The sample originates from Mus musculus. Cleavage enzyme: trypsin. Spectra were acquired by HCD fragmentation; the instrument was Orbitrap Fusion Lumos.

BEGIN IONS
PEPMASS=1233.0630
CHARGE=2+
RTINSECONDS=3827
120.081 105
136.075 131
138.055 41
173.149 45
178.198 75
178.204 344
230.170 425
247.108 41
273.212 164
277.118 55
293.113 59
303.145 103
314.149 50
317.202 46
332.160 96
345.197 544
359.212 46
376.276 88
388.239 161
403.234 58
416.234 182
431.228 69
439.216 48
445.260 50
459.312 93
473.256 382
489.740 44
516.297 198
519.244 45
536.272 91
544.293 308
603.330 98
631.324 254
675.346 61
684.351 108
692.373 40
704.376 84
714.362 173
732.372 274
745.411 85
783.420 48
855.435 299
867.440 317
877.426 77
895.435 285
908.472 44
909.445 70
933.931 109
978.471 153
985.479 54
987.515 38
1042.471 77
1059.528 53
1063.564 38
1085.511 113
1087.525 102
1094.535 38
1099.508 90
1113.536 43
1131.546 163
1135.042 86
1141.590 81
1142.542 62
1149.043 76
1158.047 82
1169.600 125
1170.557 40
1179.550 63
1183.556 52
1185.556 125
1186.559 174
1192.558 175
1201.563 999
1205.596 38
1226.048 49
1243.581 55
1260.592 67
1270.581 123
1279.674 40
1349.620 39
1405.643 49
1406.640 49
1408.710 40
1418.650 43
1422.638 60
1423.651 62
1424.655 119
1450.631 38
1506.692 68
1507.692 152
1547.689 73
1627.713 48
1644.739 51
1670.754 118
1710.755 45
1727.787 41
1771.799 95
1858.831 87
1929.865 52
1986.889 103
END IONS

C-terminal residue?
S (serine).

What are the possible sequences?
  [TMT6plex]-DAGASTYM[Oxidation]YEFEYRPSFVS	confident

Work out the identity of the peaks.
| m/z | ion |
|---|---|
| 345.20 | b1 |
| 230.17 | whole tag |
| 473.26 | b3 |
| 867.44 | a7 |
| 544.29 | b4 |
| 855.44 | y7 |
| 895.44 | b7 |
| 732.37 | b6 |
| 631.32 | b5 |
| 516.30 | a4 |
| 416.23 | b2 |
| 714.36 | b6-18 |
| 1131.55 | y9 |
| 388.24 | a2 |
| 978.47 | b8-64 |
| 136.08 | imm Y |
| 1270.58 | b10-64 |
| 120.08 | imm F |
| 603.33 | a5 |
| 332.16 | int(PSF) |
| 536.27 | y5 |
| 704.38 | a6 |
| 877.43 | b7-18 |
| 1042.47 | b8 |
| 431.23 | int(PSFV) |
| 1506.69 | y12-64 |
| 1260.59 | y10 |
| 1423.65 | y11 |
| 675.35 | y6-17 |
| 1929.87 | b14 |
| 314.15 | int(PSF-18) |
| 445.26 | a3 |
| 1406.64 | y11-18 iso1 |
| 1405.64 | y11-18 |
| 439.22 | y4 |
| 317.20 | a1 |
| 1113.54 | y9-18 |
| 692.37 | y6 |

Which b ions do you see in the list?
b1, b2, b3, b4, b5, b6, b7, b8 and b14.

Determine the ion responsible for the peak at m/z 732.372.
Ion b6 is the peak at m/z 732.372: the first 6 residues (DAGAST), charge 1+.

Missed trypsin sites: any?
It has none.